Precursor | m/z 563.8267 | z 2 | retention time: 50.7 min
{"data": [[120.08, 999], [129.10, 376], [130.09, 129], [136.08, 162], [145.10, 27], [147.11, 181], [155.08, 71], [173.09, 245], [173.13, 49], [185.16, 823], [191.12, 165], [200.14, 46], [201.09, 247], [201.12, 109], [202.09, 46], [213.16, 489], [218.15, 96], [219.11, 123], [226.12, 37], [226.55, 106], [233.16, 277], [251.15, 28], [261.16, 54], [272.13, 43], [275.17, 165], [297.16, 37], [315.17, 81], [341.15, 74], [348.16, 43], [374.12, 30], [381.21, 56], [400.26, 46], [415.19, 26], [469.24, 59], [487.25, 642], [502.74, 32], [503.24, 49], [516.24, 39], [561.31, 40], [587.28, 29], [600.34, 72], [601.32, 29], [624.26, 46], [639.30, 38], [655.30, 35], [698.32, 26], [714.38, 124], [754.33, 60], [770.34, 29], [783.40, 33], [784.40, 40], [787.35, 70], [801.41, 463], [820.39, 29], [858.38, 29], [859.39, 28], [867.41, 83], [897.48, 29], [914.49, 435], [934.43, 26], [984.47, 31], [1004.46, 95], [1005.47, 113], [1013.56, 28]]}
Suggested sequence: LVISNIPDGAK
Chance of being right: 0.99
Modified residues: none; Chemical formula: C50H87N13O16; Calculated monoisotopic mass: 1125.6394 Da; Mass error: -0.5 ppm; Intensity explained: 53%; Bond coverage: 9 of 10; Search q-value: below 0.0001; From protein: Phospholipid-binding protein, PBP family (Ferpe_0486, H9UAT1); Organism: Fervidobacterium pennivorans; Residues whose order the peaks leave open: P7-D8
Fragment matches:
- y1-H2O, 129.10
- y1-NH3, 130.09
- y1, 147.11
- a2, 185.16
- y2-H2O, 200.14
- y2-NH3, 201.12
- b2, 213.16
- y2, 218.15
- y3, 275.17
- internal ISN-H2O, 297.16
- internal ISN, 315.17
- internal PDGA, 341.15
- y5-H2O, 469.24
- y5, 487.25
- y6, 600.34
- y7, 714.38
- y8-H2O, 783.40
- y8, 801.41
- y9, 914.49
- y10, 1013.56

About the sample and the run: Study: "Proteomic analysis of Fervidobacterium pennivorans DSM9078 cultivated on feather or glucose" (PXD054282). Sample source (organism): Fervidobacterium pennivorans DSM 9078. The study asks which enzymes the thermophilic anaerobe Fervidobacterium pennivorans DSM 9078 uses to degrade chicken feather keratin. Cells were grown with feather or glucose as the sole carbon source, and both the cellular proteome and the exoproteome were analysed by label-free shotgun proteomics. The peptides come from proteins digested with trypsin. MS/MS acquired on Orbitrap Exploris 480.